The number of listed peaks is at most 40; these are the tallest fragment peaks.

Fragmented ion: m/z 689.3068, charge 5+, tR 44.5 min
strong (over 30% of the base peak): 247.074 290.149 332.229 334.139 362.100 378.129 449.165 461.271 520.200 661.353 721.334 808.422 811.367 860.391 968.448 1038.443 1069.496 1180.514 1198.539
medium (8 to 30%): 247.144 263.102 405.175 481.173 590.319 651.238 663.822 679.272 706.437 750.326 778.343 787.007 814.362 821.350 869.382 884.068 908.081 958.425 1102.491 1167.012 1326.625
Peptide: (carb)-AVMDDFAAFVEKC(cam)C(cam)KADDKETC(cam)FAEEGKK, 99%
Theoretical neutral mass: 3441.4986 Da | Error: -0.3 ppm | Cleavages seen: 18 of 28 | Source protein: Albumin (ALB, P02768) | Protein positions: 570-598 | Species: Homo sapiens | Order taken from the database: A1-A7, C14-K15, A16-D17, G27-K29
Marked peaks:
- y3, 332.229
- y4, 461.271
- y5, 590.319
- y6, 661.353
- y7, 808.422
- y8, 968.448
- y9, 1069.496
- y10, 1198.539
- y11, 1326.625
- y11 2+, 663.822
- y12 2+, 721.334
- y14 2+, 814.362
- y16 2+, 958.425
- y17 2+, 1038.443
- y18 2+, 1102.491
- y19 2+, 1167.012
- y19 3+, 778.343
- y20 3+, 811.367
- y21 3+, 860.391
- y22 3+, 884.068
- MD internal, 247.074
- FV internal, 247.144
- DF internal, 263.102
- FAA internal, 290.149
- DFA internal, 334.139
- MDD internal, 362.100
- DDF internal, 378.129
- DFAA internal, 405.175
- KC(cam)C(cam) internal, 449.165
- C(cam)C(cam)KA internal, 520.200

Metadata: Sample from Homo sapiens. Sample details: material: lung tissue; clinical group: lung squamous cell carcinoma tumor; method: label-free LC-MS/MS, Q Exactive, basic reversed-phase fractionation; fraction: bRPLC fraction 07. Enzyme: trypsin. For these spectra the fragmentation method was HCD.